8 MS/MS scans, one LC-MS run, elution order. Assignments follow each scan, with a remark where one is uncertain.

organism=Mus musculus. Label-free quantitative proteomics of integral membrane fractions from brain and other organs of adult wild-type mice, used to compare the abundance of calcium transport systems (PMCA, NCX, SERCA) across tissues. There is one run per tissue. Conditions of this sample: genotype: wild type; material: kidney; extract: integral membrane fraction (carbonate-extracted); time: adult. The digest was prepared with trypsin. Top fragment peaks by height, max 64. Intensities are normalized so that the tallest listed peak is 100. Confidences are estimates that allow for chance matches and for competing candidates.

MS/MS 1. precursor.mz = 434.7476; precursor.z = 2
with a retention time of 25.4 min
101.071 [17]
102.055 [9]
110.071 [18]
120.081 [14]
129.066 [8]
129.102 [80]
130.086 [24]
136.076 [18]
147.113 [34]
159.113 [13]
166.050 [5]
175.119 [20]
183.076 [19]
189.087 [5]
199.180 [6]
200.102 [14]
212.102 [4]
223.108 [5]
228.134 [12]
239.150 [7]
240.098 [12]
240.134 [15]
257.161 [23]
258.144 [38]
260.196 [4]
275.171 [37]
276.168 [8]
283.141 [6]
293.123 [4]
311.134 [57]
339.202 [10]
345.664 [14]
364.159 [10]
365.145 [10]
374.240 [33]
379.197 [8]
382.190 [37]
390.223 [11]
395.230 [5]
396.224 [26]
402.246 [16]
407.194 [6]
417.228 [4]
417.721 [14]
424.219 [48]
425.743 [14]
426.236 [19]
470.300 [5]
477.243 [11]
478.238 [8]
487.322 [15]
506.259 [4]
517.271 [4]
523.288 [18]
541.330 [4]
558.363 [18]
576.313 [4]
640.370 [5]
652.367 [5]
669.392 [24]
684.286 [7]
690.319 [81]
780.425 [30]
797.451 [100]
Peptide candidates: {"AQQ[-17.0265]ALVQK": "more likely than not"}
Interpreted peaks: y7 797.451; y1-H2O 129.102; b3 311.134; QQ[-17.0265]AL internal 424.219; y2-NH3 258.144; y2 275.171; y1 147.113; y3 374.240; y7-NH3 780.425; y6 669.392; y1-NH3 130.086; y2-H2O 257.161; b2-NH3 183.076; p-NH3++ 426.236; y5 558.363; Imm-Q 101.071; y4 487.322; b2 200.102; p-H2O++ 425.743; VQ internal 228.134; QQ[-17.0265] internal 240.098; b5-H2O 477.243; b4-H2O 364.159; b4-NH3 365.145; a3 283.141; Q[-17.0265]ALV internal 395.230; y6-NH3 652.367; y4-NH3 470.300; QQ[-17.0265]-CO internal 212.102; b3-H2O 293.123; y5-NH3 541.330; b6-H2O 576.313

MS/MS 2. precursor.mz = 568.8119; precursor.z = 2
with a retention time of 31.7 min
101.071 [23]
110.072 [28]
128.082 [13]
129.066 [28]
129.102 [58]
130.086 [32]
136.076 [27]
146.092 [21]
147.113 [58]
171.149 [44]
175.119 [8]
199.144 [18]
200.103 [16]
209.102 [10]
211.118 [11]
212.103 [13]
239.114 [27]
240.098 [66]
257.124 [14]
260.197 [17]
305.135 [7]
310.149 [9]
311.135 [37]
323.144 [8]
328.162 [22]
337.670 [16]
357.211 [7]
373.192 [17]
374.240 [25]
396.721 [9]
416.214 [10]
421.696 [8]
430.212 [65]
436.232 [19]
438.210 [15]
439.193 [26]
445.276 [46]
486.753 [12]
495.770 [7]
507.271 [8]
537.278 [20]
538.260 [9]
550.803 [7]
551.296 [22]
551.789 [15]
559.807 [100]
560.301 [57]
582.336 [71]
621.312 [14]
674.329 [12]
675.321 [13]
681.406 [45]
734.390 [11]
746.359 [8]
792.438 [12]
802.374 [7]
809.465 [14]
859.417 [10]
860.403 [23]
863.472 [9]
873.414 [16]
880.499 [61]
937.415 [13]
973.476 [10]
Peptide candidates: {"QQAQVHANLK": "almost certain"}
Intensity explained: 76%
Protein: Multidrug and toxin extrusion protein 1 (Slc47a1, Q8K0H1)
Order not fixed by the main ion series: none
Interpreted peaks: p-H2O++ 559.807; y5 582.336; b2-NH3 240.098; b8-H2O++ 430.212; y8 880.499; y1-H2O 129.102; y1 147.113; p-NH3++ 560.301; y4 445.276; y6 681.406; b3-NH3 311.135; y1-NH3 130.086; Imm-H 110.072; b2-H2O 239.114; b4-NH3 439.193; y3 374.240; b8-NH3 860.403; a1 101.071; b3 328.162; b5-H2O 537.278; AQVH internal 436.232; b7-H2O++ 373.192; y2 260.197; QA internal 200.103; b6-H2O++ 337.670; b4-H2O 438.210; y7 809.465; b2 257.124; b6-NH3 675.321; b9-H2O++ 486.753; y7-NH3 792.438; b8-H2O 859.417; HA internal 209.102; b5-NH3 538.260; y8-NH3 863.472; y7-NH3++ 396.721; b3-H2O 310.149; b7-NH3 746.359; HAN internal 323.144; y3-NH3 357.211

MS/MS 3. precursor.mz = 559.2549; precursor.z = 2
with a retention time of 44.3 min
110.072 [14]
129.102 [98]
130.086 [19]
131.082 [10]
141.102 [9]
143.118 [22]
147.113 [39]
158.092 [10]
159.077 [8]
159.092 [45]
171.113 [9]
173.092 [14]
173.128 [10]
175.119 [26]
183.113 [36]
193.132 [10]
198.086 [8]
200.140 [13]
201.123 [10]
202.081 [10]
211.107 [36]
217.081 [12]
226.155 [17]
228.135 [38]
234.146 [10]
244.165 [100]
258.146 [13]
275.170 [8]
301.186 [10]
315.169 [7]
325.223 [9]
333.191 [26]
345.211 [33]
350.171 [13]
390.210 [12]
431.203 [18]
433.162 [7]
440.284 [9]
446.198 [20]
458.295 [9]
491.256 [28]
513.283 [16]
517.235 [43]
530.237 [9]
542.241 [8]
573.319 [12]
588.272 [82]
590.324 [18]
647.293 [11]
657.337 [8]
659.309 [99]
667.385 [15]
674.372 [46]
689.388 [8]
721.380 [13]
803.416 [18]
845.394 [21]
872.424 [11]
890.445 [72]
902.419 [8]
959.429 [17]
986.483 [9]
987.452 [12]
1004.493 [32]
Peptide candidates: {"ASGGWAAASD[-18.0106]SR": "about even", "ASGGWAAASDS[-18.0106]R": "less likely", "ASGGWAAAS[-18.0106]DSR": "less likely"}
The peaks do not settle the modification site.
Protein: Glutathione hydrolase 1 proenzyme (Ggt1, Q60928)
Interpreted peaks for the first candidate: y7 659.309; y6 588.272; Imm-W 159.092; y5 517.235; y1 175.119; y8 845.394; y4 446.198; y10 959.429; y1-NH3 158.092; SGG internal 202.081; a2 131.082; b6 530.237; y9 902.419; b3-H2O 198.086; b2 159.077

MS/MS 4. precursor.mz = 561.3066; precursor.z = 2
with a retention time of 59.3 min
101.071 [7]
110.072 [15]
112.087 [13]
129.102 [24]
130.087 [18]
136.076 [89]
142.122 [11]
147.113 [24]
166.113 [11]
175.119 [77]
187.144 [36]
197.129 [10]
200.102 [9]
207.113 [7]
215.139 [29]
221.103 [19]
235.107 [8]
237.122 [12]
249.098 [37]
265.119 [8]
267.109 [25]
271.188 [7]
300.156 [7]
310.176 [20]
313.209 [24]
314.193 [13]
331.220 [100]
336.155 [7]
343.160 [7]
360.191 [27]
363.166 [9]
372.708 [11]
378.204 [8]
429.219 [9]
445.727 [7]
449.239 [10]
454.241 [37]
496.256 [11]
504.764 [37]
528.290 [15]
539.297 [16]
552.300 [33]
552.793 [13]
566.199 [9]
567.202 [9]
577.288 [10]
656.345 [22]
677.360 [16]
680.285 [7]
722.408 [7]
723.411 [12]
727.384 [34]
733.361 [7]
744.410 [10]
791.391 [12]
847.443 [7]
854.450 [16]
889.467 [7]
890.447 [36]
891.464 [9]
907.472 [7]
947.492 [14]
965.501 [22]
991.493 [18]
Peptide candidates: {"LTYAQVDRR": "almost certain"}
Intensity explained: 70%
Protein: Long-chain fatty acid transport protein 2 (Slc27a2, O35488)
Order not fixed by the main ion series: Q5-D7
Interpreted peaks: y2 331.220; Imm-Y 136.076; y1 175.119; y7++ 454.241; y8++ 504.764; a2 187.144; y7-NH3 890.447; y6-NH3 727.384; p-H2O++ 552.300; b2 215.139; b3-H2O 360.191; y2-H2O 313.209; y5-NH3 656.345; y8-NH3 991.493; y4-NH3 528.290; b8 947.492; y2-NH3 314.193; p-NH3++ 552.793; Imm-R-NH3 112.087; b7 791.391; TY-CO internal 237.122; y6++ 372.708; y8-NH3++ 496.256; b2-H2O 197.129; y6 744.410; b4 449.239; YAQ internal 363.166; y3-NH3 429.219; AQ internal 200.102; YA internal 235.107; TY internal 265.119; b3 378.204; y7-NH3++ 445.727; QVD internal 343.160; TYA internal 336.155; Imm-Q 101.071; YA-CO internal 207.113; y7-H2O 889.467; y7 907.472

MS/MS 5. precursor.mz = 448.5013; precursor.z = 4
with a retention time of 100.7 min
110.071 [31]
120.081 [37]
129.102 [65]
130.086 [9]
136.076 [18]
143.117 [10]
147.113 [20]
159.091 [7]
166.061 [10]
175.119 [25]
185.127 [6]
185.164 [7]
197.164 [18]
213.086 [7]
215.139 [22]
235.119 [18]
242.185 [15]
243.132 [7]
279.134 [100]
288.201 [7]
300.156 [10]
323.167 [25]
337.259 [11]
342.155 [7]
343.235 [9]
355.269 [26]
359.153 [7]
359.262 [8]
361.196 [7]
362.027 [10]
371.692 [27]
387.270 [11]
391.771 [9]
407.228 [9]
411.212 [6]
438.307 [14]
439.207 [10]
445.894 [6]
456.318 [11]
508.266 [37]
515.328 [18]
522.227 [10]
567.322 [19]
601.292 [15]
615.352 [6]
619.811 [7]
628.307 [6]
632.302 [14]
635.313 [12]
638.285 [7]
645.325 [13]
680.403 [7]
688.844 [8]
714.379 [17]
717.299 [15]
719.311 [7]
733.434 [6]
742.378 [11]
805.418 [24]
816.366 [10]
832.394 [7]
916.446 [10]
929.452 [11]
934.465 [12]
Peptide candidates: {"KLLTPGFHYDVLKPY": "highly likely"}
Intensity explained: 33%
Protein: Cytochrome P450 4B1 (Cyp4b1, Q64462)
Order not fixed by the main ion series: K1-L2, G6-L12, P14-Y15
Interpreted peaks: y2 279.134; Imm-F 120.081; Imm-H 110.071; b3 355.269; Imm-Y 136.076; PGFHYD internal 717.299; b2 242.185; b4-H2O 438.307; b4 456.318; b3-H2O 337.259; PGFH internal 439.207; y3 407.228; GFH internal 342.155; y10++ 619.811; y11+++ 445.894

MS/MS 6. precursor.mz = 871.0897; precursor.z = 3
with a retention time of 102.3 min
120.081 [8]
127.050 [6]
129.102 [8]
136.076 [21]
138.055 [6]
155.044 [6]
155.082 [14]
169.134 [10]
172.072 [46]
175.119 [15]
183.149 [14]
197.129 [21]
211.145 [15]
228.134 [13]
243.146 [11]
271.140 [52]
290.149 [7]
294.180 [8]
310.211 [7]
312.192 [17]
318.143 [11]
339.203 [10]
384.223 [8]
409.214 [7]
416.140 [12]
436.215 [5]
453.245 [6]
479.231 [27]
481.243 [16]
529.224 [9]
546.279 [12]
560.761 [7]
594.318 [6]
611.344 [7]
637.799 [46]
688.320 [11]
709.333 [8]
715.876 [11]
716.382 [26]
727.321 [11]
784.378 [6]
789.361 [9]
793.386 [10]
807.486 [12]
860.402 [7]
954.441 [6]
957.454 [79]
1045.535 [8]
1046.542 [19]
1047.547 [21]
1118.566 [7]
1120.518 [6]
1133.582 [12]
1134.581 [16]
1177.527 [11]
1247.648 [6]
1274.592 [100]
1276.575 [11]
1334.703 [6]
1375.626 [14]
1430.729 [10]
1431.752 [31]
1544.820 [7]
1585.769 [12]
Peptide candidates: {"GNVLNLN[+0.9840]GAGDPLTPGYPANEHAYR": "highly likely"}
Intensity explained: 65%
Protein: Glutamate carboxypeptidase 2 (Folh1, O35409)
Order not fixed by the main ion series: G1-N2, N5-L6, N7-D11, P12-L13, N20-E21, A23-Y24
Interpreted peaks: y11 1274.592; y8 957.454; b3 271.140; b2 172.072; y11++ 637.799; y8++ 479.231; Imm-Y 136.076; PLT internal 312.192; b5-NH3 481.243; y1 175.119; PL internal 211.145; PG internal 155.082; PL-CO internal 183.149; y12 1375.626; LN internal 228.134; y14 1585.769; y4 546.279; a3 243.146; PGY internal 318.143; y10 1177.527; y12++ 688.320; y14++ 793.386; y6 789.361; b4 384.223; PLT-H2O internal 294.180; y7 860.402; b6 611.344; y3 409.214; y9++ 560.761; b6-NH3 594.318; b2-NH3 155.044; y9 1120.518; y14-H2O++ 784.378

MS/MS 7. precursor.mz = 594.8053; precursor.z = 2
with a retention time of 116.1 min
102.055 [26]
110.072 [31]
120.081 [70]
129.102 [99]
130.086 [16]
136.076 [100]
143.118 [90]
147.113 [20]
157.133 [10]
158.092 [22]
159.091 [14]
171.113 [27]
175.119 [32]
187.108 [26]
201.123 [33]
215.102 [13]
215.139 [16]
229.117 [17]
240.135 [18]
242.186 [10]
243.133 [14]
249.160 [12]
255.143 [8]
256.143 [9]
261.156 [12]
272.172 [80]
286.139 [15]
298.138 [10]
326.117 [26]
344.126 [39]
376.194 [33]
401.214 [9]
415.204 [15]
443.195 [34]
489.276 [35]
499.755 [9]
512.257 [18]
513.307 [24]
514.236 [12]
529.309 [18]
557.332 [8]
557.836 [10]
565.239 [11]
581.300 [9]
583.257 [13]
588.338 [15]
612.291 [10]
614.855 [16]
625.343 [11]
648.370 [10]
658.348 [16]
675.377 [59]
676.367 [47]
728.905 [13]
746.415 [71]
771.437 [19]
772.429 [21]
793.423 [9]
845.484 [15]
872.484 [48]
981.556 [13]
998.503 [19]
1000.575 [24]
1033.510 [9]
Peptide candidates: {"C[+39.9949]TVVASVLGSGR": "more likely than not"}
Interpreted peaks: y8 746.415; y7 675.377; b3 344.126; y5 489.276; b4 443.195; y4 376.194; y1 175.119; b3-H2O 326.117; y1-NH3 158.092; y7-NH3 658.348; y9 845.484; b6-H2O 583.257; b5 514.236

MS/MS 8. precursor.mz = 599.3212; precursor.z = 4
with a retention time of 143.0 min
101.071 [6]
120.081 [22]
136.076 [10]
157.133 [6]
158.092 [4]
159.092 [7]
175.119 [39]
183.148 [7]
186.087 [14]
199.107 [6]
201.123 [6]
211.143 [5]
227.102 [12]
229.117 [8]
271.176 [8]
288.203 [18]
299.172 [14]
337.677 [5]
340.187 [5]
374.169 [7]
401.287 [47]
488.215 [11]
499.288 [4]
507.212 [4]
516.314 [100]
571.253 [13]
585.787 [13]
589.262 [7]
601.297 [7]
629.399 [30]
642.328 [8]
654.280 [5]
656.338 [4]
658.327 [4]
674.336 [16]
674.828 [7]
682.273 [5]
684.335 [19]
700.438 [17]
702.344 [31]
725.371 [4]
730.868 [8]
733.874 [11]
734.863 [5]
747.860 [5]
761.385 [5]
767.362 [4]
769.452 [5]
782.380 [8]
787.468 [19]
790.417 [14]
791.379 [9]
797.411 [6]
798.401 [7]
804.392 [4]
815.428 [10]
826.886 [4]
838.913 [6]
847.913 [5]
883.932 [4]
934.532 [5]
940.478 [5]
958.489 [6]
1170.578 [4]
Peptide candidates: {"IPEFNTIIGQLPDFSAIDLIR, carrying a sodium ion in place of a proton (+21.982 Da) at an undetermined site": "highly likely"}
Protein: Meprin A subunit alpha (Mep1a, P28825)
Interpreted peaks: y4 516.314; y3 401.287; y1 175.119; b6 702.344; y5 629.399; Imm-F 120.081; y7 787.468; b6-H2O 684.335; y2 288.203; y6 700.438; IGQ internal 299.172; GQ internal 186.087; y14++ 790.417; PE internal 227.102; y13++ 733.874; PEFN internal 488.215; b7 815.428; y2-NH3 271.176; ID internal 229.117; PEF internal 374.169; a2 183.148; b5 601.297; PEFNT internal 589.262; b7-NH3 798.401; b7-H2O 797.411; PE-CO internal 199.107; ID-CO internal 201.123; Imm-Q 101.071; b3 340.187; b2 211.143; y7-H2O 769.452; y8 934.532; y4-NH3 499.288; y13-NH3++ 725.371; y1-NH3 158.092